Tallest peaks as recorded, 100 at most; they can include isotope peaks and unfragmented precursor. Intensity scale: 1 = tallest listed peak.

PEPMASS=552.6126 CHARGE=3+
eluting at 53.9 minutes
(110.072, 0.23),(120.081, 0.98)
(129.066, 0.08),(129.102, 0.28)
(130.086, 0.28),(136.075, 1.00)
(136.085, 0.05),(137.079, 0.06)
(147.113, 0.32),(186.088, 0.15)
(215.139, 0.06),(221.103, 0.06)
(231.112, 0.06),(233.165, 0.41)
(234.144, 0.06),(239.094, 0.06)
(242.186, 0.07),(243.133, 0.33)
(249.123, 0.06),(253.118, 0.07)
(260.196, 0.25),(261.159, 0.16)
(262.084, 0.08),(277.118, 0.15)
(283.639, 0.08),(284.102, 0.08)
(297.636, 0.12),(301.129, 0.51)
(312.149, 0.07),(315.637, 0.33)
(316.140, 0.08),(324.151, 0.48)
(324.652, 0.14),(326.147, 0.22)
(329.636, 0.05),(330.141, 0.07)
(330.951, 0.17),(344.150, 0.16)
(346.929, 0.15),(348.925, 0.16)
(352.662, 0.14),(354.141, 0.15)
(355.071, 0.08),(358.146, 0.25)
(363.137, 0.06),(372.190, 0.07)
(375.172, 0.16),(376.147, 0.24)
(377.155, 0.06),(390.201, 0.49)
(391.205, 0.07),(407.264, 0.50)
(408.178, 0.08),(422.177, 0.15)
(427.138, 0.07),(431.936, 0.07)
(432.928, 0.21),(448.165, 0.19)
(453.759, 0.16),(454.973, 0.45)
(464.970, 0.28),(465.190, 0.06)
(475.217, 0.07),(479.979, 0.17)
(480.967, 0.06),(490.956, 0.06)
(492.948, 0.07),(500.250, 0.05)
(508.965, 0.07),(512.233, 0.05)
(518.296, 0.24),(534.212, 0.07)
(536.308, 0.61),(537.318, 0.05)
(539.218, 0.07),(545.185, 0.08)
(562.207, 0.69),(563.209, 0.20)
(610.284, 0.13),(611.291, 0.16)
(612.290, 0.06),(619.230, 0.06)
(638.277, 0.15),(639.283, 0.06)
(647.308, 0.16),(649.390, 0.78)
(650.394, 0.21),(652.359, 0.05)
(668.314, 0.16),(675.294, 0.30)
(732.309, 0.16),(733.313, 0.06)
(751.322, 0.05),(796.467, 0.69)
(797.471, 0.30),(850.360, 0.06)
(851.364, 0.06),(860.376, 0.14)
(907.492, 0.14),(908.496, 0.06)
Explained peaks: 110.072 (immonium H), 120.081 (immonium F), 129.102 (y1-H2O), 130.086 (y1-NH3), 136.075 (immonium Y), 137.079 (immonium Y M+1), 147.113 (y1), 186.088 (internal GQ), 215.139 (internal LE-CO), 233.165 (internal FL-CO), 242.186 (y2-H2O), 243.133 (internal LE), 249.123 (internal EF-CO), 260.196 (y2), 261.159 (internal FL), 262.084 (internal M[+15.9949]N), 277.118 (internal EF), 301.129 (b2), 329.636 (b5-NH3++), 358.146 (b6-NH3++), 372.190 (internal FLE-H2O), 375.172 (internal M[+15.9949]NL), 390.201 (internal FLE), 391.205 (internal FLE M+1), 407.264 (y3), 422.177 (b7-NH3++), 448.165 (b3), 453.759 (y7-H2O++), 518.296 (y4-H2O), 534.212 (a4), 536.308 (y4), 545.185 (b4-NH3), 562.207 (b4), 563.209 (b4 M+1), 611.291 (b5-CH4SO), 612.290 (b5-CH4SO M+1), 649.390 (y5), 650.394 (y5 M+1), 668.314 (b6-CH4SO), 675.294 (b5), 732.309 (b6), 733.313 (b6 M+1), 796.467 (y6), 797.471 (y6 M+1), 860.376 (b7), 907.492 (y7-NH3), 908.496 (y7-NH3 M+1)
Best candidate: YHM[+15.9949]NLGQFLEFLK (confidence 99%)
Calculated mass: 1654.8177 Da
Error: -1.1 ppm
Intensity explained: 67%
Source protein: RWD domain-containing protein 2A (RWDD2A, Q9UIY3)
Protein positions: 259-271
Protein's organism: Homo sapiens

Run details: Species of origin: Homo sapiens. The method of fragmentation was HCD.